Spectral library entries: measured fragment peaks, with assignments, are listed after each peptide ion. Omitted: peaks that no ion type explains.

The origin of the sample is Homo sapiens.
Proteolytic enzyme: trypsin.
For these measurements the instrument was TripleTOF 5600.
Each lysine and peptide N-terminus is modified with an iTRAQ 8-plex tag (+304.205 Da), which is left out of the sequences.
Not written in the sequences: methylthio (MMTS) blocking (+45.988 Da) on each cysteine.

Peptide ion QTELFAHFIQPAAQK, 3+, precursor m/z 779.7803
• 110.073, 0.63 [immonium H]
• 305.211, 0.46 [intact tag]
• 451.318, 1.00 [y1]
• 579.376, 0.12 [y2]
• 663.359, 0.25 [b3]
• 696.389, 0.12 [b9++]
• 721.451, 0.17 [y4]
• 994.545, 0.19 [b6]
Match probability: 0.95

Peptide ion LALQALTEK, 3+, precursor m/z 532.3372
• 305.212, 0.36 [intact tag]
• 418.299, 0.69 [b1]
• 451.314, 0.90 [y1]
• 461.330, 0.17 [a2]
• 489.328, 1.00 [b2]
• 580.371, 0.29 [y2]
• 602.416, 0.44 [b3]
• 681.403, 0.31 [y3]
• 730.467, 0.38 [b4]
• 794.480, 0.08 [y4]
• 801.514, 0.27 [b5]
• 865.538, 0.10 [y5]
• 914.589, 0.06 [b6]
Match probability: 0.99

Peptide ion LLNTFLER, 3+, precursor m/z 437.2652
• 175.118, 0.68 [y1]
• 304.161, 0.14 [y2]
• 390.299, 0.14 [a1]
• 417.246, 0.43 [y3]
• 418.300, 1.00 [b1]
• 503.392, 0.14 [a2]
• 531.374, 0.24 [b2]
• 564.307, 0.57 [y4]
• 645.425, 0.09 [b3]
• 665.366, 0.15 [y5]
• 761.390, 0.19 [y6-H2O]
• 762.378, 0.19 [y6-NH3]
• 779.409, 0.09 [y6]
Match probability: 0.99

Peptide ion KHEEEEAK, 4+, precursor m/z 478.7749
• 102.055, 0.14 [immonium E]
• 110.071, 0.86 [immonium H]
• 292.192, 0.14 [b2+++]
• 369.256, 1.00 [b1++]
• 421.238, 0.16 [b5+++]
• 451.313, 0.54 [y1]
• 522.354, 0.47 [y2]
• 566.834, 0.06 [b4++]
• 633.380, 0.07 [y3-H2O]
• 651.396, 0.19 [y3]
• 737.510, 0.07 [b1]
• 780.444, 0.11 [y4]
• 846.563, 0.20 [a2]
• 874.563, 0.23 [b2]
• 1003.611, 0.12 [b3]
• 1132.649, 0.16 [b4]
• 1261.698, 0.09 [b5]
• 1390.751, 0.14 [b6]
Match probability: 0.99

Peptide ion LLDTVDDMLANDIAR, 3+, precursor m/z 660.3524
• 104.055, 0.15 [immonium M]
• 175.121, 0.29 [y1]
• 229.128, 0.27 [y2-NH3]
• 246.152, 0.21 [y2]
• 305.214, 0.15 [intact tag]
• 359.238, 0.62 [y3]
• 414.197, 0.12 [internal LAND]
• 418.295, 1.00 [b1]
• 474.271, 0.09 [y4]
• 531.379, 0.32 [b2]
• 588.303, 0.26 [y5]
• 646.405, 0.79 [b3]
• 729.441, 0.23 [b4-H2O]
• 747.450, 0.23 [b4]
• 772.423, 0.64 [y7]
• 846.510, 0.06 [b5]
• 903.455, 0.27 [y8]
• 961.556, 0.08 [b6]
• 1076.572, 0.59 [b7]
• 1207.629, 0.12 [b8]
Match probability: 0.99